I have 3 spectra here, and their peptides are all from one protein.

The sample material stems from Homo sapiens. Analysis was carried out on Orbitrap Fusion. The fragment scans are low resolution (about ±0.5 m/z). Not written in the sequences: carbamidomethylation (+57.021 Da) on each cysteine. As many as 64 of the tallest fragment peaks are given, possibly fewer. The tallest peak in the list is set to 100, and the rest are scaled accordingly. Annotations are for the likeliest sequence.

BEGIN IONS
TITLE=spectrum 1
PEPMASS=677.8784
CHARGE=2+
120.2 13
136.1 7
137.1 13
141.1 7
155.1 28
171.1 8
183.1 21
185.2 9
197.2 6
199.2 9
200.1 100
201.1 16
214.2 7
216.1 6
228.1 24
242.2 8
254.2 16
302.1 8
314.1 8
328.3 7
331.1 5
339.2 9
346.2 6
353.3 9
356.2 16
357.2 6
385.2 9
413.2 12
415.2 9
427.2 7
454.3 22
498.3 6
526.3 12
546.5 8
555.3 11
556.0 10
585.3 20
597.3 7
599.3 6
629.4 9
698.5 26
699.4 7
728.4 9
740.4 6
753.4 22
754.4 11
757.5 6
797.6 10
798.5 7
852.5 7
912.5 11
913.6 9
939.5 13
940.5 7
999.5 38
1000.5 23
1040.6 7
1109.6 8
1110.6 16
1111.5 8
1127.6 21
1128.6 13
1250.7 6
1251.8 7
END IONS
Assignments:
ion	m/z
y1-H2O	137.1
y1	155.1
a2	200.1
b2	228.1
y2	254.2
a3	328.3
b3-NH3	339.2
y3	353.3
b3	356.2
a4	415.2
y4	454.3
y10-H2O++	555.3
y5	585.3
a6	629.4
y6	698.5
y6 isotope	699.4
b7-NH3	753.4
b7-NH3 isotope	754.4
y7	797.6
y7 isotope	798.5
y8	912.5
y9	999.5
y9 isotope	1000.5
y10-H2O	1109.6
y10-NH3	1110.6
y10-NH3 isotope	1111.5
y10	1127.6
y10 isotope	1128.6
ID: NLQSDVLMTVVK[+8.0142], confident

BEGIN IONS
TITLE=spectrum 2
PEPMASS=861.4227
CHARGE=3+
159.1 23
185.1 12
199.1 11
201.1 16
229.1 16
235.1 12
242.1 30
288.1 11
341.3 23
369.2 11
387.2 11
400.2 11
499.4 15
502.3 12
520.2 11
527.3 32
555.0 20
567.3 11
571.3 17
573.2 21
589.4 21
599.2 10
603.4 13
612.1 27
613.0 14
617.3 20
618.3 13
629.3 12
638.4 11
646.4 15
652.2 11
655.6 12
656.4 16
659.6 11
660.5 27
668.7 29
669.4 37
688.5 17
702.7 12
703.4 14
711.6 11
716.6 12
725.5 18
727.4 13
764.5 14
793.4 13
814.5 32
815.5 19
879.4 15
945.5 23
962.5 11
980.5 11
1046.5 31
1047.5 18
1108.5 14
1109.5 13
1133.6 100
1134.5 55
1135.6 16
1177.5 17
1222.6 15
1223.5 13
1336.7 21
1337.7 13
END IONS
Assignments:
ion	m/z
imm. W	159.1
y2	242.1
y3	341.3
y4	527.3
b9++	555.0
y10++	567.3
a5	589.4
b10++	612.1
b5	617.3
y5	656.4
b11++	668.7
b12-H2O++	716.6
b12++	725.5
y6	727.4
b6	764.5
y7	814.5
y7 isotope	815.5
b7	879.4
y8	945.5
b8-H2O	962.5
b8	980.5
y9	1046.5
y9 isotope	1047.5
b9	1108.5
y10	1133.6
y10 isotope	1134.5
b10	1222.6
b10 isotope	1223.5
b11	1336.7
b11 isotope	1337.7
ID: IK[+8.0142]ETHFDTQNNISTMSAEWVSK[+8.0142], confident

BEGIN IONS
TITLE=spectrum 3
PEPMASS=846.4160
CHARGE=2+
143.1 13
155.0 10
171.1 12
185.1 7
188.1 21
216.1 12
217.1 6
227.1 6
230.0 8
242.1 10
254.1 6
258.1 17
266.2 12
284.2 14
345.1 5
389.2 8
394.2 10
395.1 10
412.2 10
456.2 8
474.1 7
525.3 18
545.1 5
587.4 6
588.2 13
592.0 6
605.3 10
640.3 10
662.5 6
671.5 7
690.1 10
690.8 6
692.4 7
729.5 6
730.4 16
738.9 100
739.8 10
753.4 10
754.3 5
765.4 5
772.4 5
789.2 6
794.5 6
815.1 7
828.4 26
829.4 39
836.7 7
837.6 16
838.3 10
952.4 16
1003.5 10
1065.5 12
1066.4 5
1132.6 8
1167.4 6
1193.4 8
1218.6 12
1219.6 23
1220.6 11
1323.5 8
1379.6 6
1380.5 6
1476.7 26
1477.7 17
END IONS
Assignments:
ion	m/z
y1	155.0
a2	188.1
b2	216.1
y2-H2O	266.2
y2	284.2
y3-H2O	394.2
y3	412.2
b4-NH3	456.2
y4	525.3
y5	640.3
y11++	690.8
y12++	738.9
y6	753.4
y6 isotope	754.3
prec-H2O++	837.6
y8	1003.5
y9	1132.6
b10	1167.4
y10	1219.6
y10 isotope	1220.6
y11	1379.6
y12	1476.7
y12 isotope	1477.7
ID: NTPCSENK[+8.0142]LDIQEK[+8.0142], confident

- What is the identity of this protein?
  ATP-dependent DNA/RNA helicase DHX36 (DHX36, Q9H2U1).

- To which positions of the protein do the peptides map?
  NTPCSENKLDIQEK (132-145), NLQSDVLMTVVK (340-351), IKETHFDTQNNISTMSAEWVSK (572-593).

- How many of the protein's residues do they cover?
  They account for 48 of the protein's 1008 residues (5%).